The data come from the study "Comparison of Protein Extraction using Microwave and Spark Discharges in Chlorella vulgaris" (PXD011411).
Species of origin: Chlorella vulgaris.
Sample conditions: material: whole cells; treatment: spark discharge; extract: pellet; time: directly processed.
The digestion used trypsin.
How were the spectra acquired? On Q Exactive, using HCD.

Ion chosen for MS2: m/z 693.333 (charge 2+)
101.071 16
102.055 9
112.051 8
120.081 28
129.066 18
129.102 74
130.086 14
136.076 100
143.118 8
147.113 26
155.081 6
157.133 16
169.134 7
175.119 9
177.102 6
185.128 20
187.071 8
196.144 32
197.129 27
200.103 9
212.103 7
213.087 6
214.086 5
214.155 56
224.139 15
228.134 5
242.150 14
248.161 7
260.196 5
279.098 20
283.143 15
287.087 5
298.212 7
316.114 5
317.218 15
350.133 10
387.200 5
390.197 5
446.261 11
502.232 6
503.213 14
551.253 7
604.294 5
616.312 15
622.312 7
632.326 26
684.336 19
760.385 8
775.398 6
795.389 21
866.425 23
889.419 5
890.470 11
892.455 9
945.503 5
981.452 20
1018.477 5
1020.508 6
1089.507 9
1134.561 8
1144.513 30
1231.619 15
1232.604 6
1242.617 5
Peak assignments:
147.113 y1 +K
260.196 y2 +L
317.218 y3 +G
446.261 y4 +E
632.326 y6 +GE
795.389 y7 +Y
866.425 y8 +A
981.452 y9 +D
1144.513 y10 +Y
242.150 b2 +QI
129.102 y1-H2O
130.086 y1-NH3
224.139 b2-H2O
387.200 b3-H2O
502.232 b4-H2O
503.213 b4-NH3
101.071 a1
214.155 a2
187.071 DA internal
279.098 YD internal
316.114 GEE internal
350.133 YDA internal
102.055 imm. E
136.076 imm. Y
Top hit: QIYDAYGEEGLK
How sure: 0.99
PTMs: none
Molecular formula: C62H92N14O22
Matched intensity: 57%
Source protein: J domain-containing protein (D9Q98_005338, A0A9D4TLW4)
Species: Chlorella vulgaris
Precursor neutral mass: 1384.651 Da
Residues the ladder does not order: Q1-I2, G7-E8